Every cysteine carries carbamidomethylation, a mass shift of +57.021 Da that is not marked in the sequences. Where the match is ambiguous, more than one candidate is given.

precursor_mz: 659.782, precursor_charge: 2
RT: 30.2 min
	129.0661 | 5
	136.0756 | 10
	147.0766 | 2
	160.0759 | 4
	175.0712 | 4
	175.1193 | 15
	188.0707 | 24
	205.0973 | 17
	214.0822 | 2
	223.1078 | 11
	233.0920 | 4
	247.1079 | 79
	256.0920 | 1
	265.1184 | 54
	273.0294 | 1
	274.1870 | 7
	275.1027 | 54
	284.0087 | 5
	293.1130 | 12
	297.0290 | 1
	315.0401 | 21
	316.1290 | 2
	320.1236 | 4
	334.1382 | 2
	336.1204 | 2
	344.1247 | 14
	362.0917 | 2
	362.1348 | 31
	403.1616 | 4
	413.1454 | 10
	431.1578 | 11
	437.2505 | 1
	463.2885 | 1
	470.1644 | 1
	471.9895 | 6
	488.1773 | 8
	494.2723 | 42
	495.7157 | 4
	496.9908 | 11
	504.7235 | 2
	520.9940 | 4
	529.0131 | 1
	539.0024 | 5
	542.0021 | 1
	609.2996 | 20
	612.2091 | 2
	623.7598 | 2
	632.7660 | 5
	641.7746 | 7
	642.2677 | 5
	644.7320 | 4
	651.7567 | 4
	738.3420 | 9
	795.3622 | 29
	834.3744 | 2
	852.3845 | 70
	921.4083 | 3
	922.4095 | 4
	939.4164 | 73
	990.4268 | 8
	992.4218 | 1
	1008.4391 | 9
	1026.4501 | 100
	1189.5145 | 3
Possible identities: {"[+42.0106]-SYSSGGEDGYVR": 0.99}
Modifications: acetylation on the N-terminus; Calculated mass: 1317.5473 Da; Measured neutral mass: 1317.549 Da; Order not fixed by the main ion series: none
Ions assigned:
136.08 → imm Y
147.08 → int SS-CO
175.07 → int SS
175.12 → y1
265.12 → a2
274.19 → y2
275.10 → b2-H2O
293.11 → b2
336.12 → int DGY
362.13 → b3-H2O
437.25 → y3
494.27 → y4
504.72 → y10-H2O^2
609.30 → y5
738.34 → y6
795.36 → y7
834.37 → y8-H2O
852.38 → y8
921.41 → y9-H2O
922.41 → y9-H2O+i
939.42 → y9
1008.44 → y10-H2O
1026.45 → y10
1189.51 → y11

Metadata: Sample origin: Homo sapiens. enzyme=trypsin. Fragmentation used: HCD.